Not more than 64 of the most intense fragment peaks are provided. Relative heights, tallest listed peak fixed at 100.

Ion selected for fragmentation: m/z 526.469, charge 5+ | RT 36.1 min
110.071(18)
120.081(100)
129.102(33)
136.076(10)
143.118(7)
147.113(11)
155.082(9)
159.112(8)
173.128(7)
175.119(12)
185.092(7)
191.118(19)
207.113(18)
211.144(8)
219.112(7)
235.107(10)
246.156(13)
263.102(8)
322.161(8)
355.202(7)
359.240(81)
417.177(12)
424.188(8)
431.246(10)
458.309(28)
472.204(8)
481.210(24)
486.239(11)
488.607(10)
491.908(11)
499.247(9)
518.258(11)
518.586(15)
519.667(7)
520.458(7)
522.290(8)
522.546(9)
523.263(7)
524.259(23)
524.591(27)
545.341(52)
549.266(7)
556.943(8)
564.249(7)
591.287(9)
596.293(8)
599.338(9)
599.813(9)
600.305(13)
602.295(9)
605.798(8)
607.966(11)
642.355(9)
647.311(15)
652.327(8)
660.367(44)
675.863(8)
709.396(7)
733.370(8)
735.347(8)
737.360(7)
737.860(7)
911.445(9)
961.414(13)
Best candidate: EHHINTDNPSLKSPPPGFDSVIAR, probability 90%
Modified residues: none
Molecular formula: C115H178N34O37
Monoisotopic mass: 2627.3092 Da
Cleavages seen: 11 of 23
Order not shown by the fragments: E1-D7, P9-S13, P15-G17
Peak annotations: H immonium (110.071) | F immonium (120.081) | int(PG) (155.082) | y1 (175.119) | int(PS) (185.092) | int(FD-28) (235.107) | y2 (246.156) | int(FD) (263.102) | y3 (359.240) | int(PGFD) (417.177) | b7^2 (424.188) | y4 (458.309) | b8-18^2 (472.204) | b8^2 (481.210) | b13^3 (491.908) | b14^3 (524.259) | b14^3+i (524.591) | y5 (545.341) | b10-18^2 (564.249) | b17^3 (607.966) | y6-18 (642.355) | y6 (660.367) | b13^2 (737.360) | b13^2+i (737.860) | b17^2 (911.445) | b8 (961.414)

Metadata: MS/MS fragmentation: HCD. The peptides are synthetic standards.